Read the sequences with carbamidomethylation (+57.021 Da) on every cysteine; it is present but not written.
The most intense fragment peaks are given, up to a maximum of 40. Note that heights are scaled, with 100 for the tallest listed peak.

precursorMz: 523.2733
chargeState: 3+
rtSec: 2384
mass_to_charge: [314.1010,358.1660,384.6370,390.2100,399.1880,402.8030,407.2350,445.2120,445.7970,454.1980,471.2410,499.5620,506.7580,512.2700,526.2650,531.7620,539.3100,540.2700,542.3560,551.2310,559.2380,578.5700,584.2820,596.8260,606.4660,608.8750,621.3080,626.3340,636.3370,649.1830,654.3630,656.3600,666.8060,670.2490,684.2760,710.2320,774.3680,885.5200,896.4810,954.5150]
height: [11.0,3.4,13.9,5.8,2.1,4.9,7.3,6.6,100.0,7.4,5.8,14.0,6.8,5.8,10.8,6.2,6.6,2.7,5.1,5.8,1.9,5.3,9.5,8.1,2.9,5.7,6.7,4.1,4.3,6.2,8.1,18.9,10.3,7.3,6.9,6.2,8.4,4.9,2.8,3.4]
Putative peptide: EDIISNEIGELAHK, fairly confident, 90%
Calculated mass: 1566.7890 Da; Precursor error: +5.8 ppm; Explained intensity: 10%; Cleavages seen: 4 of 13; Stretches of unproven order: E1-I3, S5-N6, E7-I8, G9-K14
Peaks accounted for:
- 358.1660: b3
- 471.2410: b4
- 540.2700: b5-18
- 596.8260: y11-18^2
- 636.3370: y6-18
- 654.3630: y6
- 896.4810: y8

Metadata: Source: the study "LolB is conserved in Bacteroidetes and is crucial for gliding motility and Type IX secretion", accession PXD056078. Sampled organism(s): Flavobacterium johnsoniae. The proteins had been digested by trypsin. The instrument used was timsTOF Pro.